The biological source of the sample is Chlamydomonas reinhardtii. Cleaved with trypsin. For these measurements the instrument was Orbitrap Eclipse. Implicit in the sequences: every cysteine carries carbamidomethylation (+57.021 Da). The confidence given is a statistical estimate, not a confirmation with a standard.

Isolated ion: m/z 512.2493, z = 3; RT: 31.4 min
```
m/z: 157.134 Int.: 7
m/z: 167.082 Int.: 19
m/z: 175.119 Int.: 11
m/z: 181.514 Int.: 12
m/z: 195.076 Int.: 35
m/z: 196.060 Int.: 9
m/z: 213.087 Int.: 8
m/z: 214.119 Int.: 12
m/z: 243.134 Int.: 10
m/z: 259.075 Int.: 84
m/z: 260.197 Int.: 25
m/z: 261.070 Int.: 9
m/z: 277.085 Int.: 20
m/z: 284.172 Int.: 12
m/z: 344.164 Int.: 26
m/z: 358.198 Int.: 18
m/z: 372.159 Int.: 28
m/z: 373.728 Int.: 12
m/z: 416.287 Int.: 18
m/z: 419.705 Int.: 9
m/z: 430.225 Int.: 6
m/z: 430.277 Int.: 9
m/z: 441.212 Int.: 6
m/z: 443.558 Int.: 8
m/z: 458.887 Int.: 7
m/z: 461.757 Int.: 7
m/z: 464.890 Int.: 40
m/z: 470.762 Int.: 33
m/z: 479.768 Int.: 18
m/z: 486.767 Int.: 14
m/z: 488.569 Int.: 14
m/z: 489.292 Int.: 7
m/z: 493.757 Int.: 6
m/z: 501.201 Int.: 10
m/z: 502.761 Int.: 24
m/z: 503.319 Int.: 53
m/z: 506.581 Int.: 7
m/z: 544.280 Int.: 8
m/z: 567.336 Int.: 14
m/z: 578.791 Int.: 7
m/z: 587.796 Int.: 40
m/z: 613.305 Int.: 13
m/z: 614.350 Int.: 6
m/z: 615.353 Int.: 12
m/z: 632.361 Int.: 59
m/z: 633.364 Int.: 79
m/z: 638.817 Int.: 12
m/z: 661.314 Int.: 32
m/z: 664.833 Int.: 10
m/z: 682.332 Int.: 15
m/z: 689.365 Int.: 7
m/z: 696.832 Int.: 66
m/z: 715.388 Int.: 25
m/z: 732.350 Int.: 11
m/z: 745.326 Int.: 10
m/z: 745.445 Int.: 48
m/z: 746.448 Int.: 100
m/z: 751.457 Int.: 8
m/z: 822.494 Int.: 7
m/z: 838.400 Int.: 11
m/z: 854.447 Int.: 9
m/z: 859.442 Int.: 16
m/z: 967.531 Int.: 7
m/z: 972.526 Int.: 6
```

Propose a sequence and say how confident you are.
{"AAAM[+15.9949]SDLGSPEWKR": "99%"}

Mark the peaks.
- 175.119: y1
- 214.119: b3
- 358.198: y5^2+
- 430.225: y7^2+
- 441.212: y11^3+
- 464.890: y12^3+
- 486.767: y8^2+
- 488.569: y13^3+
- 489.292: y3
- 544.280: y9^2+
- 578.791: y10-18^2+
- 587.796: y10^2+
- 661.314: y11^2+
- 664.833: y12-64^2+
- 696.832: y12^2+
- 715.388: y5
- 732.350: y13^2+
- 859.442: y7
- 972.526: y8
Looks chimeric with: ARGEAQVAALHAALR, charge 3, m/z 511.96; its peaks: y4 430.277, y5 567.336, b6 613.305, y7 751.457, y8 822.494, b9 854.447, b10 967.531